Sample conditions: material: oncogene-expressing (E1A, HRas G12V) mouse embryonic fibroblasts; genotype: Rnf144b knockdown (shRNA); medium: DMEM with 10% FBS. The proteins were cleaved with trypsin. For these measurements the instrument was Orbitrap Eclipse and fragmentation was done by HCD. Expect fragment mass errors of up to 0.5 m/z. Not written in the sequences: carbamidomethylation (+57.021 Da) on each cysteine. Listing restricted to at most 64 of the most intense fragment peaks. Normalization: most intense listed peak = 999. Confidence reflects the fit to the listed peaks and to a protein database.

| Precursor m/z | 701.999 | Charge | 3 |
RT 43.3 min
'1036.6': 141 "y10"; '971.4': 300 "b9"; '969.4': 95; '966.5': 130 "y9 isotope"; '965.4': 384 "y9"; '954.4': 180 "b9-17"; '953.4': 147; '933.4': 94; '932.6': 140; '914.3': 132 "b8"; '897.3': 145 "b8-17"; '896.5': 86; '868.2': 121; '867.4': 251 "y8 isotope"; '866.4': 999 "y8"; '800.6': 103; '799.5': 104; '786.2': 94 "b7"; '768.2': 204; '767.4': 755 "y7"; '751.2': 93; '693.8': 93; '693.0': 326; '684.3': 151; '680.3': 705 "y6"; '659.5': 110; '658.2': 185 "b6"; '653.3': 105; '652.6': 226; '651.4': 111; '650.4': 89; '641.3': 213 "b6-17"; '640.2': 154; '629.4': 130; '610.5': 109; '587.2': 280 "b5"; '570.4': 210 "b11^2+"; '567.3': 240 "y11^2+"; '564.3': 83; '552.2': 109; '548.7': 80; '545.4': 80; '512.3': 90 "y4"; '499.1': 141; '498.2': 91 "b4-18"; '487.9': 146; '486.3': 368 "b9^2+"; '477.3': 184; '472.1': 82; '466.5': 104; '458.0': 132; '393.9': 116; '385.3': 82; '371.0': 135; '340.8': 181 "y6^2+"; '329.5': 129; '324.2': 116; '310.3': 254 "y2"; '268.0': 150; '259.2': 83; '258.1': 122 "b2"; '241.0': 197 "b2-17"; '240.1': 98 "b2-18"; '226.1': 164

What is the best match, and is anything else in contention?
QEEEAAQQGPAVVSPASDYK
Confidence in the match: almost certain, 99%